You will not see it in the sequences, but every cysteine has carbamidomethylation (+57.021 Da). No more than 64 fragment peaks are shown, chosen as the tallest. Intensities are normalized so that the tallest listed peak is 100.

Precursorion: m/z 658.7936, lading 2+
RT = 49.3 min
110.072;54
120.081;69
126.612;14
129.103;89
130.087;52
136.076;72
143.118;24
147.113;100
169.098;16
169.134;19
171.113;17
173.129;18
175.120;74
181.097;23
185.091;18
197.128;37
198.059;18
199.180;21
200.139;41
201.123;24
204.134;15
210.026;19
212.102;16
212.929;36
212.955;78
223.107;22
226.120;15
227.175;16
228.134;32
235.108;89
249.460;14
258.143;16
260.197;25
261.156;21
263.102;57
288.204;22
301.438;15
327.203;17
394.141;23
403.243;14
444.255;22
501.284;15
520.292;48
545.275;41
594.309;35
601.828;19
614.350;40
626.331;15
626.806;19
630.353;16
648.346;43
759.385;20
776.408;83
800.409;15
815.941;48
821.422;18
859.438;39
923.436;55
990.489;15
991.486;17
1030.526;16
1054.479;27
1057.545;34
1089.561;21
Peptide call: DFMM(ox)QQTMLR
Reliability: 0.99
Mods: oxidation on M4; Elemental formula: C54H89N15O17S3; Calculated monoisotopic mass: 1315.5723 Da; Explained intensity: 31%; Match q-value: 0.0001; From protein: Lactoylglutathione lyase (glo1, Q6P696); Organism: Danio rerio; Neutral mass: 1315.573 Da; Order not fixed by the main ion series: D1-F2, T7-M8
Peaks accounted for: 235.108 a2, 776.408 y6, 175.120 y1, 120.081 imm. F, 263.102 b2, 923.436 y7, 520.292 y4, 648.346 y5, 1054.479 y8, 394.141 b3, 288.204 y2, 759.385 y6-NH3, 991.486 y8-CH4SO 13C, 990.489 y8-CH4SO

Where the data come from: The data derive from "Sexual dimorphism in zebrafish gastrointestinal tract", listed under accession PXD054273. The sample was taken from Danio rerio. Digestion protease: trypsin. Fragment spectra were generated by HCD and measured on Q Exactive HF.